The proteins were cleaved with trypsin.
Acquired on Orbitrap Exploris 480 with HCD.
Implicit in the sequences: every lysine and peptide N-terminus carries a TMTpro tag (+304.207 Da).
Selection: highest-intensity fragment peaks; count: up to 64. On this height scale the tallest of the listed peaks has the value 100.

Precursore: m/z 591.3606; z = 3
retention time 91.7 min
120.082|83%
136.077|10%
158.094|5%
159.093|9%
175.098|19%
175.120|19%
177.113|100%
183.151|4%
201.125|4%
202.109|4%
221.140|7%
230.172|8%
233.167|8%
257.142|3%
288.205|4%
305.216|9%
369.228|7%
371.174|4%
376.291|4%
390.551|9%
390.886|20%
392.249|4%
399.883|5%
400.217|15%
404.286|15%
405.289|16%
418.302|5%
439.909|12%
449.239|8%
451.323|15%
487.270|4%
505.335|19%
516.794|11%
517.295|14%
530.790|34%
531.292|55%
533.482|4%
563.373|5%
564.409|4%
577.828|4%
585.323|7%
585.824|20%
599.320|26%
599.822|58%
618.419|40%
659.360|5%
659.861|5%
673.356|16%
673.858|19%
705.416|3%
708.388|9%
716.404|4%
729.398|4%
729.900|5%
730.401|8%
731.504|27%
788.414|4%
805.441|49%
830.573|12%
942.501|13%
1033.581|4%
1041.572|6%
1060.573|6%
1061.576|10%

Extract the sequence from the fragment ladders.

Precursor: m/z 591.3606; charge: 3+; neutral mass: 1771.060 Da.

The y series is read from the C-terminus and starts from water plus a proton (19.018):
y1 175.120: +156.102 = R
y2 288.205: +113.085 = L/I
y 708.388: +420.183 = residues left unassigned
y 805.441: +97.053 = P
y 942.501: +137.060 = H
y 1041.572: +99.071 = V
Step from the last y ion to MH+: 730.50 = residues left unassigned

b ladder, read from the N-terminal end, beginning with a proton (1.007):
b1 392.249: +391.242 = S with the terminal +304.21
b2 505.335: +113.086 = L/I
b3 618.419: +113.084 = L/I
b4 731.504: +113.085 = L/I
b5 830.573: +99.069 = V

That gives SLLLVHP(420.183 Da)LR; these steps do not settle the rest. L is written for L/I.

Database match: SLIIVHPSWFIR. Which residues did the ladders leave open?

SWF accounts for the 420.183 gap (calc. 420.180).
The whole peptide comes to 1771.047 Da, against 1771.060 measured.

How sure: very high
Fragment assignments: imm(F) 120.082; y1-NH3 158.094; imm(W) 159.093; y1 175.120; y2 288.205; tag ion 305.216; int PSW 371.174; b1 392.249; b2 505.335; y9++ 577.828; b3 618.419; y5 708.388; b4 731.504; y6-NH3 788.414; y6 805.441; b5 830.573; y7 942.501; y8 1041.572